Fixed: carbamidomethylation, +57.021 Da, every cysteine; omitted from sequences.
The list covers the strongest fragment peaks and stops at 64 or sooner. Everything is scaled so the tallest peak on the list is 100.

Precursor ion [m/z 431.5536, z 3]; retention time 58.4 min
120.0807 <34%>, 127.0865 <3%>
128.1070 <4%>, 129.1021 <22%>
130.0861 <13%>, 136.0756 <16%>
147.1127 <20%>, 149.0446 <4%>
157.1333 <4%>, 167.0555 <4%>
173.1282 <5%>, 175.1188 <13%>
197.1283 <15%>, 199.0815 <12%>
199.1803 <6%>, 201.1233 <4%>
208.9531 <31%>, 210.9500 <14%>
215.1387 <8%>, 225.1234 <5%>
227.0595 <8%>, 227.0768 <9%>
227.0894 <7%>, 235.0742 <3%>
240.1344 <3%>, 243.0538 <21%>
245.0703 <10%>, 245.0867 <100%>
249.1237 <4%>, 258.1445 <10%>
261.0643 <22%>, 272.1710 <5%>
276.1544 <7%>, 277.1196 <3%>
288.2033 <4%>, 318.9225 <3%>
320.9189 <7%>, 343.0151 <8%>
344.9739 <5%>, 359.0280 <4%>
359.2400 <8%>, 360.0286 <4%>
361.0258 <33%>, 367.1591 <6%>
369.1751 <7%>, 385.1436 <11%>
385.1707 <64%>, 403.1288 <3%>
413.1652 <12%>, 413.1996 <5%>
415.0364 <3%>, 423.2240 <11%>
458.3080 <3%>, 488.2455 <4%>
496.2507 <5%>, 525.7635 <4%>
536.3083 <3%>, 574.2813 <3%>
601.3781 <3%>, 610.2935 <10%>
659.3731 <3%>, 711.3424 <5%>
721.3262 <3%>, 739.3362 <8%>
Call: ELDRNELFEK 99%
Modified residues: none
Chemical formula: C56H89N15O20
Calculated mass: 1291.6408 Da
Error: -1.4 ppm
Source protein: Dynamin-like GTPase OPA1, mitochondrial (OPA1, O60313)
Position in protein: 587-596
Marked peaks:
ion	m/z
y1+	147.1127
y2+	276.1544
y3+	423.2240
y4+	536.3083
y8++	525.7635
y1-H2O+	129.1021
y1-NH3+	130.0861
y2-H2O+	258.1445
b2-H2O+	225.1234
b4-H2O+	496.2507
b4-NH3++	249.1237
b5-H2O+	610.2935
b6-H2O+	739.3362
a2+	215.1387
F immonium	120.0807

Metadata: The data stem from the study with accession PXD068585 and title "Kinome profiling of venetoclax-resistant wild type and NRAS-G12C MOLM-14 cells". organism=Homo sapiens. Sample conditions: strain: MOLM-14; material: cells; genotype: NRAS G12C; extract: multiplexed kinase inhibitor bead enrichment. The proteins were cleaved with trypsin. Instrument and fragmentation method: Q Exactive HF, HCD.